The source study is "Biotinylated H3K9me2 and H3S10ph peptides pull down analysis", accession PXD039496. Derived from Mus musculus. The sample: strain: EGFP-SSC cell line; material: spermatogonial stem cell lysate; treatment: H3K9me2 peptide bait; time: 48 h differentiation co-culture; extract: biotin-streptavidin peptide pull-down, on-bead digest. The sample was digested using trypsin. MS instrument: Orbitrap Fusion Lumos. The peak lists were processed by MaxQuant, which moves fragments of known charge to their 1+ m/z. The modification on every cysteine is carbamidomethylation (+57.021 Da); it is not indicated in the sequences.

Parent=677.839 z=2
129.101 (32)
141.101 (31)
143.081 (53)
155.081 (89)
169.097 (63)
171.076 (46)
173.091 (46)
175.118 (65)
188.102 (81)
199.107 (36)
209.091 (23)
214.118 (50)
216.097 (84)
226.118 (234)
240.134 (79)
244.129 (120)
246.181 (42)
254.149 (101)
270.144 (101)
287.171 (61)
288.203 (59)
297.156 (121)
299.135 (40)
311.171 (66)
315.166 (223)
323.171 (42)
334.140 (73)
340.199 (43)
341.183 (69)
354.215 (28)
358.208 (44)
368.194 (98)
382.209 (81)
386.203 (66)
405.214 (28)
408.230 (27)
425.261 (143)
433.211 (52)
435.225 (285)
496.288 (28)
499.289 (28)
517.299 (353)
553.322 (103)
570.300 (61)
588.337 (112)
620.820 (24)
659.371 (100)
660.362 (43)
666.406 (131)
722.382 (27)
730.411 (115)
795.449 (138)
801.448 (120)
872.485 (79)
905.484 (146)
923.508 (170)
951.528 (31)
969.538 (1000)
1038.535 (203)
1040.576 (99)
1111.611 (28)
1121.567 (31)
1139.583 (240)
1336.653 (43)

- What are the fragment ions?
  175.118  y1
288.203  y2
425.261  y3
553.322  y4
666.406  y5
795.449  y6
923.508  y7
1038.535  y8
1139.583  y9
570.300  y9^2
620.820  y10^2
216.097  b2
1121.567  y9-18
299.135  b3-18
188.102  a2

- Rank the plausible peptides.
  {"NTTDQELQHIR": 0.99}

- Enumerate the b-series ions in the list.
  b2.

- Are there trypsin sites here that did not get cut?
  None present.